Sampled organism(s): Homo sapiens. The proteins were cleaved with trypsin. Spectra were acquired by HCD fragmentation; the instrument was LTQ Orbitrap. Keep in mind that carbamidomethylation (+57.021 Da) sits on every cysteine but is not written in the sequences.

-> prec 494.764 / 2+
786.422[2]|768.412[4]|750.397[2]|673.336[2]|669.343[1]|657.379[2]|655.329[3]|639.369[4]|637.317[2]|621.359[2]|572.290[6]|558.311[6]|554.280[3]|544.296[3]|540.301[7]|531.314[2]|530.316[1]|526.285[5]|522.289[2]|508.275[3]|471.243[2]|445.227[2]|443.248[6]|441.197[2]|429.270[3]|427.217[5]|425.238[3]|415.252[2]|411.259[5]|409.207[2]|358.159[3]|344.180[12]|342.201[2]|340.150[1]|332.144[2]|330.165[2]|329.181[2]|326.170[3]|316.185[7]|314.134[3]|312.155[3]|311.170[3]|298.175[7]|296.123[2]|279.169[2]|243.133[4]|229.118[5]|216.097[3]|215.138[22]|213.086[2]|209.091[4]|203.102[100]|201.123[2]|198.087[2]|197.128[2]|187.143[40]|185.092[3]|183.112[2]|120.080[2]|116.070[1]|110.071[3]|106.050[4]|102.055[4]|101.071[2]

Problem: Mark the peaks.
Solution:
102.055: immonium E
106.050: y(1)
185.092: y(2)-H2O
187.143: a(2)
197.128: b(2)-H2O
201.123: int. EV-CO
203.102: y(2)
215.138: b(2)
229.118: int. EV
243.133: int. LE
298.175: b(3)-H2O
314.134: y(3)-H2O
316.185: b(3)
326.170: int. VEP
332.144: y(3)
340.150: int. EVE-H2O
342.201: int. LEV
344.180: int. TLE
358.159: int. EVE
411.259: b(4)-H2O
429.270: b(4)
443.248: int. TLEV
471.243: int. LEVE
530.316: a(5)
540.301: b(5)-H2O
558.311: b(5)
639.369: b(6)-H2O
655.329: y(6)-H2O
657.379: b(6)
673.336: y(6)
768.412: b(7)-H2O
786.422: b(7)

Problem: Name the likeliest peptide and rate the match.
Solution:
#1 TITLEVEPS, firm, 99%

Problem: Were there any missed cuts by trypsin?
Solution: None.